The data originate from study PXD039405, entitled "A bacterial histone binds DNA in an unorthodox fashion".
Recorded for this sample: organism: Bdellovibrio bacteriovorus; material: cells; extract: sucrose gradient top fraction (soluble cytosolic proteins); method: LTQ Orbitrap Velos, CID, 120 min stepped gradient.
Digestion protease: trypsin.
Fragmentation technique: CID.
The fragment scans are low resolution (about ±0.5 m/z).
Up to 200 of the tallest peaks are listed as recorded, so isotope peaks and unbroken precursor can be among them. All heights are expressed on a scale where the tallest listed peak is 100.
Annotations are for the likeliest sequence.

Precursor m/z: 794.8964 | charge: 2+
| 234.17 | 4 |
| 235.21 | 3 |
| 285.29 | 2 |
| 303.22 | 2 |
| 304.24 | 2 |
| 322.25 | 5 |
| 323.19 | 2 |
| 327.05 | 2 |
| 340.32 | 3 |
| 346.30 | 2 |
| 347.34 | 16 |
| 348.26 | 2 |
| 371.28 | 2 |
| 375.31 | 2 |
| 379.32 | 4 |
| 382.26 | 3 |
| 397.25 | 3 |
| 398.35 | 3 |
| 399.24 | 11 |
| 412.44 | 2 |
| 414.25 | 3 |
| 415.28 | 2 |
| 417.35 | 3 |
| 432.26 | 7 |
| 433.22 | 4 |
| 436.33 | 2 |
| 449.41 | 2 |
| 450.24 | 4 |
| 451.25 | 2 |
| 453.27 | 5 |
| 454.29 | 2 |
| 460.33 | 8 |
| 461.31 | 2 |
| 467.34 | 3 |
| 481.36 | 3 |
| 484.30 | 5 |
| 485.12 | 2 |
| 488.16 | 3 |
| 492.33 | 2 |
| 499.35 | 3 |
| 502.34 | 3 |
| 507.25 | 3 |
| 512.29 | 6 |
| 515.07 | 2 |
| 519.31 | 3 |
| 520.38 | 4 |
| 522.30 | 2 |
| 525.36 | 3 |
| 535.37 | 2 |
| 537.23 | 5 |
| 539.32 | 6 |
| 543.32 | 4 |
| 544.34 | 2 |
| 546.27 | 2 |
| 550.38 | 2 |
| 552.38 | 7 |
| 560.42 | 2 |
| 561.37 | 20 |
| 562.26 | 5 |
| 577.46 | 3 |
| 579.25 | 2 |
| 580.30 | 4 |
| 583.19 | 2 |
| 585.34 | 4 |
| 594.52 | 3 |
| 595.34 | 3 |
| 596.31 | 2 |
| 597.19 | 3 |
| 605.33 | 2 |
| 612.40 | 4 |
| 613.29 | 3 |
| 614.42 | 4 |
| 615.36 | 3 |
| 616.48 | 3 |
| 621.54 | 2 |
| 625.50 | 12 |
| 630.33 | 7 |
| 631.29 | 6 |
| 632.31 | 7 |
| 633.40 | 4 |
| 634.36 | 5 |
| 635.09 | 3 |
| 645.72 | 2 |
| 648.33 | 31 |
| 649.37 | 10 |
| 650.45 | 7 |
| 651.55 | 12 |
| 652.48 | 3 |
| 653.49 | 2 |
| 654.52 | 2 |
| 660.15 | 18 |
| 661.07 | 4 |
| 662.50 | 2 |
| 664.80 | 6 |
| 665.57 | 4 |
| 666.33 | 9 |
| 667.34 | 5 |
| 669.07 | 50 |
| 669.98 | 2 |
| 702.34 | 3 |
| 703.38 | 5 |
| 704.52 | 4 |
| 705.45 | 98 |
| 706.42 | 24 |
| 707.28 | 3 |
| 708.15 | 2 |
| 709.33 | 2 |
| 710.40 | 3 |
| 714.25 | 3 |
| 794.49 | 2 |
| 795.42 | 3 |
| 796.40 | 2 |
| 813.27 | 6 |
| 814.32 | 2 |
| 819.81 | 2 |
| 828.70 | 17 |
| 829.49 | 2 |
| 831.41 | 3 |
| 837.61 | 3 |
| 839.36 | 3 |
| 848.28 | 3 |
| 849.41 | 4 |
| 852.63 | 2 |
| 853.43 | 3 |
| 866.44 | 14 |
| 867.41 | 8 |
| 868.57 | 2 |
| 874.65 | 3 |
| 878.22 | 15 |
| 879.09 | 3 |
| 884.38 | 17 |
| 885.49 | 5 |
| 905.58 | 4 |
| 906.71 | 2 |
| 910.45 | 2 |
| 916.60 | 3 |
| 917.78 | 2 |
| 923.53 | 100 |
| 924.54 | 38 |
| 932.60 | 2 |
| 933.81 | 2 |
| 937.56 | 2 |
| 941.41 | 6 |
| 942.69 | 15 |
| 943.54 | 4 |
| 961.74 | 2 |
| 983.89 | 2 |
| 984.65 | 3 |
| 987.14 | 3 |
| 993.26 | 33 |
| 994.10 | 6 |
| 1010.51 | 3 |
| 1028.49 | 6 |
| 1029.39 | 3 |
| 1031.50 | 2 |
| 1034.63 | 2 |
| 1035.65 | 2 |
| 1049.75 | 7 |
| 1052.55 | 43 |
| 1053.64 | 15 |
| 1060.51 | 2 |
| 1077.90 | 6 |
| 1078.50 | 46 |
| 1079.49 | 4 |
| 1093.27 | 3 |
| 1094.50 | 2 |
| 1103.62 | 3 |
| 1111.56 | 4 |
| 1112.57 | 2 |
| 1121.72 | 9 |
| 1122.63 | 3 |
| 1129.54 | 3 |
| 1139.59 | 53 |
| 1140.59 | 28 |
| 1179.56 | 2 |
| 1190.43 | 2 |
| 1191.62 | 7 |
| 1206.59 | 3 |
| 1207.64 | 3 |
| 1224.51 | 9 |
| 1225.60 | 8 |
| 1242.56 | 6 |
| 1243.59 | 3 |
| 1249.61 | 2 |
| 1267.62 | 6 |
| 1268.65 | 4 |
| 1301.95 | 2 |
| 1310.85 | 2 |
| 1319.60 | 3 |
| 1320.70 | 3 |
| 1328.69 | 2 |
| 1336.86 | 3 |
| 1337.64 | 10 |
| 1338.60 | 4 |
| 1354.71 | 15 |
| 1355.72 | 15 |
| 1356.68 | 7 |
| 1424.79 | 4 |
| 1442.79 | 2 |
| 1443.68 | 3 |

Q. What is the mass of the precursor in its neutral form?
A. 1587.778 Da, the result of (m/z minus 1.00728) times 2.

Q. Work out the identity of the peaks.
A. 923.53 y(9); 705.45 y(7); 1139.59 y(11); 669.07 y(13)-H2O 2+; 1052.55 y(10); 924.54 y(9) M+1; 648.33 y(6); 1140.59 y(11) M+1; 706.42 y(7) M+1; 561.37 y(5); 884.38 b(8); 347.34 y(3); 1355.72 b(13); 1354.71 y(13); 1053.64 y(10) M+1; 866.44 b(8)-H2O; 625.50 y(12)-H2O 2+; 1337.64 b(13)-H2O or y(13)-NH3; 649.37 y(6) M+1; 666.33 b(6); 1224.51 b(12)-H2O; 460.33 y(4); 432.26 b(4)-H2O; 1356.68 b(13) M+1; 1028.49 b(10); 1242.56 b(12); 1267.62 y(12); 813.27 b(7); 941.41 b(9); 562.26 y(5) M+1; 537.23 b(5); 667.34 b(6) M+1; 885.49 b(8) M+1; 450.24 b(4); 234.17 y(2); 543.32 y(5)-H2O; 1268.65 y(12) M+1; 1111.56 b(11)-H2O; 519.31 b(5)-H2O; 1010.51 b(10)-H2O; 1243.59 b(12) M+1; 1129.54 b(11); 1029.39 b(10) M+1; 1112.57 b(11)-H2O M+1; 461.31 y(4) M+1; 1249.61 y(12)-H2O; 814.32 b(7) M+1

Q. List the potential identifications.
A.
1) AYSQSEFAGSTILSK, 0.99